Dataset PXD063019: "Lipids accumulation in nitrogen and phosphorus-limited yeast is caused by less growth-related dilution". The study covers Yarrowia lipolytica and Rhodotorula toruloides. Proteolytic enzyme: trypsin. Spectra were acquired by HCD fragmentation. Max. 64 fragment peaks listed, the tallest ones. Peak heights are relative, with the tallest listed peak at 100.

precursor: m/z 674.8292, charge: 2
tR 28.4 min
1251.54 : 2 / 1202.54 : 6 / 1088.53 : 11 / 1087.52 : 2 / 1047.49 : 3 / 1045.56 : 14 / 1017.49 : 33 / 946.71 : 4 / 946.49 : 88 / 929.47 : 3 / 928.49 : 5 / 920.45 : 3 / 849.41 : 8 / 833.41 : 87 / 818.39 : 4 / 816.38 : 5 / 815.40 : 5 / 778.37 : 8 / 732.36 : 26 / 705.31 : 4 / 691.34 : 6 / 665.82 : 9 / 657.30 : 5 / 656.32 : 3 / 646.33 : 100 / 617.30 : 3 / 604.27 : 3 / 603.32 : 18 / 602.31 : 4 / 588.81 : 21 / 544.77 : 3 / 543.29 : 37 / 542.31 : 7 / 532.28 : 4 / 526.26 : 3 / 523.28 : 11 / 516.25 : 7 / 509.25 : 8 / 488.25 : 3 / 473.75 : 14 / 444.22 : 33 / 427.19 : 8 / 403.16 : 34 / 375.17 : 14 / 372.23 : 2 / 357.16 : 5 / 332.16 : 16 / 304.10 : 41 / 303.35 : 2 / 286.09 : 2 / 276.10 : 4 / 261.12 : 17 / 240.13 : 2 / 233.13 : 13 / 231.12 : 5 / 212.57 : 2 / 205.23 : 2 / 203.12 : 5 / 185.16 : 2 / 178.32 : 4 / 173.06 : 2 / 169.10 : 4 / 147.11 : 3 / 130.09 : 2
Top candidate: GDMVITEANRDK (99%)
Theoretical neutral mass: 1347.6453 Da; Error: -1.0 ppm; Explained intensity: 54%; Cleavages seen: 9 of 11; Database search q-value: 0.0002; Order not fixed by the main ion series: G1-D2, N9-R10
Annotation:
1251.54 : 2 = ? / 1202.54 : 6 = b11 / 1088.53 : 11 = ? / 1087.52 : 2 = b10 / 1047.49 : 3 = ? / 1045.56 : 14 = y9 / 1017.49 : 33 = ? / 946.71 : 4 = ? / 946.49 : 88 = y8 / 929.47 : 3 = y8-NH3 / 928.49 : 5 = y8-H2O / 920.45 : 3 = ? / 849.41 : 8 = ? / 833.41 : 87 = y7 / 818.39 : 4 = ? / 816.38 : 5 = y7-NH3 / 815.40 : 5 = y7-H2O / 778.37 : 8 = ? / 732.36 : 26 = y6 / 705.31 : 4 = ? / 691.34 : 6 = ? / 665.82 : 9 = precursor-H2O 2+ / 657.30 : 5 = ? / 656.32 : 3 = ? / 646.33 : 100 = ? / 617.30 : 3 = b6 / 604.27 : 3 = ? / 603.32 : 18 = y5 / 602.31 : 4 = ? / 588.81 : 21 = y10 2+ / 544.77 : 3 = ? / 543.29 : 37 = ? / 542.31 : 7 = ? / 532.28 : 4 = y4 / 526.26 : 3 = ? / 523.28 : 11 = y9 2+ / 516.25 : 7 = b5 / 509.25 : 8 = ? / 488.25 : 3 = a5 / 473.75 : 14 = y8 2+ / 444.22 : 33 = ? / 427.19 : 8 = ? / 403.16 : 34 = b4 / 375.17 : 14 = a4 / 372.23 : 2 = ? / 357.16 : 5 = ? / 332.16 : 16 = ? / 304.10 : 41 = b3 / 303.35 : 2 = ? / 286.09 : 2 = b3-H2O / 276.10 : 4 = a3 / 261.12 : 17 = ? / 240.13 : 2 = ? / 233.13 : 13 = ? / 231.12 : 5 = int MV / 212.57 : 2 = ? / 205.23 : 2 = ? / 203.12 : 5 = int MV-CO / 185.16 : 2 = ? / 178.32 : 4 = ? / 173.06 : 2 = b2 / 169.10 : 4 = ? / 147.11 : 3 = y1 / 130.09 : 2 = y1-NH3